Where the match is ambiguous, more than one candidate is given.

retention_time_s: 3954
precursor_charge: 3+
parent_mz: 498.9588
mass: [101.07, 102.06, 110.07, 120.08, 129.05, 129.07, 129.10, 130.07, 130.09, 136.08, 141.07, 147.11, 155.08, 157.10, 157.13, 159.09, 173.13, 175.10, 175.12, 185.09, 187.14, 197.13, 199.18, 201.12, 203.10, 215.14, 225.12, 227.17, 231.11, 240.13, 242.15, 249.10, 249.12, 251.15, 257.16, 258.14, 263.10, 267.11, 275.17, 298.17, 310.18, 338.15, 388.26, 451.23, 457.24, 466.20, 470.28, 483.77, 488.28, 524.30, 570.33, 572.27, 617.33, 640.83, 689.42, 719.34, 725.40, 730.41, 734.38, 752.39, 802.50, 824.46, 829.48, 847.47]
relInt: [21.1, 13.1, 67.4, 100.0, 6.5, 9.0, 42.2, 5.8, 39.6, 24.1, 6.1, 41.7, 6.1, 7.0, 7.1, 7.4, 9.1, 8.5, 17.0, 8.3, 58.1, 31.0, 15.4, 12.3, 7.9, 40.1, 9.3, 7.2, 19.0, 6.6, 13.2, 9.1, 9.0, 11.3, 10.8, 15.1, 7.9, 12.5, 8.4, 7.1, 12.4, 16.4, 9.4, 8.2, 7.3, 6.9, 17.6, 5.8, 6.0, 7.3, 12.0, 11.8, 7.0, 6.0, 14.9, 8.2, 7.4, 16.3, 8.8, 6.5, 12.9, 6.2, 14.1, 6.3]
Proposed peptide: ELLAEHLTSILQK, 90%
Mods: none
Organism: Drosophila melanogaster
Precursor neutral mass: 1493.855 Da
Stretches of unproven order: E1-L3, A4-E5, T8-I10
Annotation:
y1: 147.11
y2: 275.17
y3: 388.26
y6: 689.42
y7: 802.50
y8^2+: 470.28
y10^2+: 570.33
y1-H2O: 129.10
y1-NH3: 130.09
y2-H2O: 257.16
y2-NH3: 258.14
b2-H2O: 225.12
a1: 102.06
a2: 215.14
internal-AEH: 338.15
internal-LAEH: 451.23
Q immonium: 101.07
H immonium: 110.07

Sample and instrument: Sample source (organism): Drosophila melanogaster. Digestion: trypsin. The mass spectrometer used was Q Exactive, with HCD as the fragmentation method.